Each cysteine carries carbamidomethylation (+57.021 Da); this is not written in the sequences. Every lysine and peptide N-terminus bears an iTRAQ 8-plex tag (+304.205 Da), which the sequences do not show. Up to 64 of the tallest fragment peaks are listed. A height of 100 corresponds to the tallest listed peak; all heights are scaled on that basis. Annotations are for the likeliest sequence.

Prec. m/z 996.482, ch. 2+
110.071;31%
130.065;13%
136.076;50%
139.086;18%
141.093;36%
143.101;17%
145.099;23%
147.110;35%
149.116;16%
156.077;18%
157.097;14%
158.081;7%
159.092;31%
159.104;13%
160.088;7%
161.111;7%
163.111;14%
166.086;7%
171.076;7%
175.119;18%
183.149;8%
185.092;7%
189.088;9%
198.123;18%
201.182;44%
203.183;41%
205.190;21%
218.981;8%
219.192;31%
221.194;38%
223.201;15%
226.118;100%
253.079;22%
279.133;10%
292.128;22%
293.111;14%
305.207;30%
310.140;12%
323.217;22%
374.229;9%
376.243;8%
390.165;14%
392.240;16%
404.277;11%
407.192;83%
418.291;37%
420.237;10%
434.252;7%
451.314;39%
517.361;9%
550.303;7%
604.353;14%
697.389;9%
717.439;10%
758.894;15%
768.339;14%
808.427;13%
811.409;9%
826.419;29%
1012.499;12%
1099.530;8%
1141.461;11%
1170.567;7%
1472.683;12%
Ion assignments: 310.140 (y_2), 407.192 (y_3), 392.240 (b_1), 550.303 (b_3), 697.389 (b_4), 826.419 (b_5), 1012.499 (b_6), 1099.530 (b_7), 1170.567 (b_8), 1472.683 (b_11), 292.128 (y_2-18), 293.111 (y_2-17), 390.165 (y_3-17), 808.427 (b_5-18), 136.076 (imm. Y), 159.092 (imm. W)
Peptide call: SASFEWSATSNIPQY
Assignment confidence: 50%
Close rivals: SASFEWSATSNLPQY (50%)

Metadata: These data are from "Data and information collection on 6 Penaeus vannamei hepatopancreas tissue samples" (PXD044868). The analysed material came from Penaeus vannamei. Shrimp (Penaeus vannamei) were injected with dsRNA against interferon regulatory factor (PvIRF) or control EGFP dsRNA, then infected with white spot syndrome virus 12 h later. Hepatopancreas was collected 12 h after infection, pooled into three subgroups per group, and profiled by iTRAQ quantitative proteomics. The sample: material: hepatopancreas; treatment: white spot syndrome virus infection; time: 12 h post infection. Digested with trypsin. The spectra were recorded on Q Exactive HF.